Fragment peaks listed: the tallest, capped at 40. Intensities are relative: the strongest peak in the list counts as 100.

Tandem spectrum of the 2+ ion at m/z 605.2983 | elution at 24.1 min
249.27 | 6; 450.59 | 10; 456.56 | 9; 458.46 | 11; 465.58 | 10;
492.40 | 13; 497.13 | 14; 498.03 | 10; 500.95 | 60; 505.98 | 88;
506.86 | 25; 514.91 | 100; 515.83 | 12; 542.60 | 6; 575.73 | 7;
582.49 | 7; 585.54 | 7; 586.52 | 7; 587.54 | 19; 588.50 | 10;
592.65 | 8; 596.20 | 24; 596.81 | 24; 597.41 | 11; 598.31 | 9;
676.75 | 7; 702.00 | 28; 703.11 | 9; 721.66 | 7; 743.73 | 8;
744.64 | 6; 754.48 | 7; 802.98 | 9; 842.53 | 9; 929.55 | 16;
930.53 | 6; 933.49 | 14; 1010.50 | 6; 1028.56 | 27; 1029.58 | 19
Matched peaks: 933.49 -> y8+; 842.53 -> b7+; 929.55 -> b8+ +S; 1028.56 -> b9+ +V; 1010.50 -> b9-H2O+; 505.98 -> b9-H2O++; 249.27 -> a2+; 458.46 -> y8-H2O++ or b4-H2O+; 514.91 -> b9++ or y9-H2O++; 930.53 -> b8+ isotope
Match: YLQAHTQSVY
Confidence in the match: almost certain, 98%
Elemental formula: C55H80N14O17; Cleavages seen: 4 of 9; Source protein: ETS domain-containing transcription factor ERF (ERF, P50548); Residues whose order the peaks leave open: Y1-L2, Q3-Q7

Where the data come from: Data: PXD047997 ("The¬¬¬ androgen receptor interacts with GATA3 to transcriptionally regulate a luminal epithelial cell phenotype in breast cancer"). Source organism: Homo sapiens. The proteins were cleaved with trypsin. Tandem mass spectra were obtained on LTQ Orbitrap Velos by means of CID fragmentation. Expect fragment mass errors of up to 0.5 m/z.